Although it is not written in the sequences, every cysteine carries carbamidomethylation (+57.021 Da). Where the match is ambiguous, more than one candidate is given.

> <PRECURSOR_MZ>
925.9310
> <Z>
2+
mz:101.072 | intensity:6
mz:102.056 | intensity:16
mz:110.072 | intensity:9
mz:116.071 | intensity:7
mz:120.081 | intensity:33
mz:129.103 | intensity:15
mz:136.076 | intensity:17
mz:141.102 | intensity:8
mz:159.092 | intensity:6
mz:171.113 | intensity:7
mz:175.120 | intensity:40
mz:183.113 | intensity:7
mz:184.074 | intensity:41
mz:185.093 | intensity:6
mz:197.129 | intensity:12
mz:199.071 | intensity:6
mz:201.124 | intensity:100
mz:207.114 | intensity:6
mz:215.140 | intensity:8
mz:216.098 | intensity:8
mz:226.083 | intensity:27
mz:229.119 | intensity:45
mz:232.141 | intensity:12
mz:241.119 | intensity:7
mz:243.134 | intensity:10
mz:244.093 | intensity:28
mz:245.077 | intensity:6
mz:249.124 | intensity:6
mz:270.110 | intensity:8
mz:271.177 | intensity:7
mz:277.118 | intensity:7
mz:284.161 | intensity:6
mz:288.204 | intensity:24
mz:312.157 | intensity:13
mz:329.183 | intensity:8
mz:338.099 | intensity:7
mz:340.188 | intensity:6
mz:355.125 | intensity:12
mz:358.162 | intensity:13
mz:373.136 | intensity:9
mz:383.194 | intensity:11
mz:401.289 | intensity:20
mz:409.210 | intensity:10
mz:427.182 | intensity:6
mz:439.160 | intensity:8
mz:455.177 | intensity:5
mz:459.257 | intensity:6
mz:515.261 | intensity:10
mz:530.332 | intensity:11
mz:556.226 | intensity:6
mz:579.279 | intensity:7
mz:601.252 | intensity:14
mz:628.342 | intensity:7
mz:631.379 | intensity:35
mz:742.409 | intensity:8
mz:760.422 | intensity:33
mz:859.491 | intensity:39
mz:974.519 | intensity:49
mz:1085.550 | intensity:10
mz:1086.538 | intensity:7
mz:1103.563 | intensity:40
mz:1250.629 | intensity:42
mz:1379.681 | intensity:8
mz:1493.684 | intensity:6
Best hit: DLENEFEDVETEIIR, probability 99%
Calculated mass: 1849.8582 Da
Precursor mass error: -5.8 ppm
Intensity explained: 71%
Bond coverage: 13 of 14
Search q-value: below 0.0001
Observed mass: 1849.847 Da
Fragment annotation:
imm(E) 102.056
imm(F) 120.081
y1 175.120
a2 201.124
int(LE-CO) 215.140
int(EN-CO) 216.098
int(EN-H2O) 226.083
b2 229.119
int(LE) 243.134
int(EN) 244.093
int(ED) 245.077
int(EF-CO) 249.124
y2-NH3 271.177
int(EF) 277.118
y2 288.204
int(ENE-H2O) 355.125
b3 358.162
int(ENE) 373.136
y3 401.289
b4-NH3 455.177
y4 530.332
b5 601.252
y5 631.379
y6-H2O 742.409
y6 760.422
y7 859.491
y8 974.519
y9-H2O 1085.550
y9-NH3 1086.538
y9 1103.563
y10 1250.629
y11 1379.681

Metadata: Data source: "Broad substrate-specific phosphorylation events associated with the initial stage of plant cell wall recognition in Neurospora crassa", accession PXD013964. Sample species: Neurospora crassa. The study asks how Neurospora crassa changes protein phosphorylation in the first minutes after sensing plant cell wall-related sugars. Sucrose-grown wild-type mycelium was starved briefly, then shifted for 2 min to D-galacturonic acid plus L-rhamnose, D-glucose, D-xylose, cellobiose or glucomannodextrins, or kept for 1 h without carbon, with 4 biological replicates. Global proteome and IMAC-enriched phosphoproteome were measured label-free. The sample: strain: FGSC 2489; genotype: wild type; medium: Vogel's salts, pre-grown on 2% sucrose; treatment: cellobiose; dose: 0.5%; time: 2 minute. The peptides come from proteins digested with trypsin. Which instrument? Q Exactive.